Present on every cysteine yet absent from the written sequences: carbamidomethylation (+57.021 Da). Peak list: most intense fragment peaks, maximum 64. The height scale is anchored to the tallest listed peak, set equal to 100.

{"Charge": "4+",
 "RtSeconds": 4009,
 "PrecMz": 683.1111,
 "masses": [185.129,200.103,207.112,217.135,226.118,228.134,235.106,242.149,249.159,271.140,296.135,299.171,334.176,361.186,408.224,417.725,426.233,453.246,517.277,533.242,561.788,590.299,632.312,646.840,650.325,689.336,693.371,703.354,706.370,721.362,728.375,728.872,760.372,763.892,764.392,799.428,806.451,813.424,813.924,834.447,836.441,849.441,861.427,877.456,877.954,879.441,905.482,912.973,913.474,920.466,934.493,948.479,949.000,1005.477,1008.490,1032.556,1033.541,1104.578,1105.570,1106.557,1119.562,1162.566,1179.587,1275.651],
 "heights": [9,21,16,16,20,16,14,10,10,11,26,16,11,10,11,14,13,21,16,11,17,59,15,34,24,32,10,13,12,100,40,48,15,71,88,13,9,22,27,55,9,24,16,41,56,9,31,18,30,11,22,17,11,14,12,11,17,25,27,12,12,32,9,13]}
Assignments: 185.129 (int(AL)), 200.103 (int(AAG)), 207.112 (int(AY-28)), 228.134 (int(GAV)), 235.106 (int(AY)), 242.149 (int(AVA)), 271.140 (int(AAGA)), 296.135 (b3), 299.171 (int(AGAV)), 334.176 (int(VAY)), 361.186 (b8^2), 417.725 (b9^2), 426.233 (int(PGTVA)), 453.246 (b10^2), 517.277 (b12^2), 533.242 (b6-18), 561.788 (y9^2), 590.299 (y10^2), 632.312 (b7-18), 646.840 (y11^2), 650.325 (b7), 689.336 (y5-17), 693.371 (a8), 703.354 (b8-18), 721.362 (b8), 728.375 (y12^2), 728.872 (y12^2 M+1), 760.372 (y6-17), 763.892 (y13^2), 764.392 (y13^2 M+1), 806.451 (a9), 813.424 (y14^2), 813.924 (y14^2 M+1), 834.447 (b9), 861.427 (y7-17), 877.456 (y16^2), 877.954 (y16^2 M+1), 905.482 (b10), 912.973 (y17^2), 913.474 (y17^2 M+1), 1008.490 (y8-17), 1033.541 (b12), 1104.578 (b13), 1162.566 (y10-17), 1179.587 (y10), 1275.651 (y11-17)
Shortlist:
  TGHPGTVALAAGAVAYLGPFTAPYRDR	secure
PTMs: none; Calculated mass: 2728.4085 Da; Mass error: +2.5 ppm; Explained intensity: 82%; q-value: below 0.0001; Protein match: Dynein heavy chain (LMXM_26_1020, E9AY81); Neutral mass: 2728.415 Da

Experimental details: Material from Leishmania mexicana MHOM/GT/2001/U1103 was analysed. Sample conditions: strain: MHOM/GT/2001/U1103 Cas9 T7; material: flagellar skeletons (axonemes) of promastigotes; genotype: parental (Cas9 T7); extract: detergent- and salt-insoluble flagellar skeleton fraction. Cleaved with trypsin. MS/MS on Q Exactive, fragmentation by HCD.